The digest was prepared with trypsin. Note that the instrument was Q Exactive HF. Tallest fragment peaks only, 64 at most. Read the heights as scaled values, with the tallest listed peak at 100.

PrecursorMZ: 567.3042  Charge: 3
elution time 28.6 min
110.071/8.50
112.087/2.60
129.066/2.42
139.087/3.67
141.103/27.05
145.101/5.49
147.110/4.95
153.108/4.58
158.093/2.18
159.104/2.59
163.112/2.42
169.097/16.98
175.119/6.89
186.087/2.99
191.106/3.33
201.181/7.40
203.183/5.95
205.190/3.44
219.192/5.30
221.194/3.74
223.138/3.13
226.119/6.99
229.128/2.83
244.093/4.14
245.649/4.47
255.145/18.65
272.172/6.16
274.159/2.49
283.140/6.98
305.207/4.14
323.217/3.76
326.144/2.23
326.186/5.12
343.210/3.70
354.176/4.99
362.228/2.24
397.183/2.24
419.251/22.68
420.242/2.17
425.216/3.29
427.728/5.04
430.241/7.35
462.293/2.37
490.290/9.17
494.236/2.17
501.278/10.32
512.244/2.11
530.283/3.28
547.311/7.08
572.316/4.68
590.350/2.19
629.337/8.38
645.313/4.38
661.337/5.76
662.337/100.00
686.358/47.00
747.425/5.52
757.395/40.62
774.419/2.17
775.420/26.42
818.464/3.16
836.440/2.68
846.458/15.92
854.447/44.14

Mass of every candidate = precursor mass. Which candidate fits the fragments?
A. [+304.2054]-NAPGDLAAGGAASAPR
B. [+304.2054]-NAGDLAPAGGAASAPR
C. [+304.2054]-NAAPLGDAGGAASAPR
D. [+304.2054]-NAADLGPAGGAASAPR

B
The matched b and y ions number 11 for A, 17 for B, 11 for C and 14 for D.

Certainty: 99%
Labelled peaks: 112.087 (immonium R-NH3) | 129.066 (internal-AG) | 141.103 (internal-AP-CO) | 158.093 (y(1)-NH3+) | 169.097 (internal-AP) | 175.119 (y(1)+) | 186.087 (internal-AGG) | 226.119 (internal-PAG) | 244.093 (internal-AGD) | 255.145 (y(2)-NH3+) | 272.172 (y(2)+) | 283.140 (internal-PAGG) | 326.186 (y(3)-NH3+) | 343.210 (y(3)+) | 354.176 (internal-PAGGA) | 419.251 (b(1)+) | 425.216 (internal-PAGGAA) | 427.728 (y(10)++) | 430.241 (y(4)+) | 462.293 (a(2)+) | 490.290 (b(2)+) | 501.278 (y(5)+) | 530.283 (b(3)-NH3+) | 547.311 (b(3)+) | 572.316 (y(6)+) | 629.337 (y(7)+) | 645.313 (b(4)-NH3+) | 662.337 (b(4)+) | 686.358 (y(8)+) | 747.425 (a(5)+) | 757.395 (y(9)+) | 775.420 (b(5)+) | 818.464 (a(6)+) | 836.440 (y(10)-H2O+) | 846.458 (b(6)+) | 854.447 (y(10)+)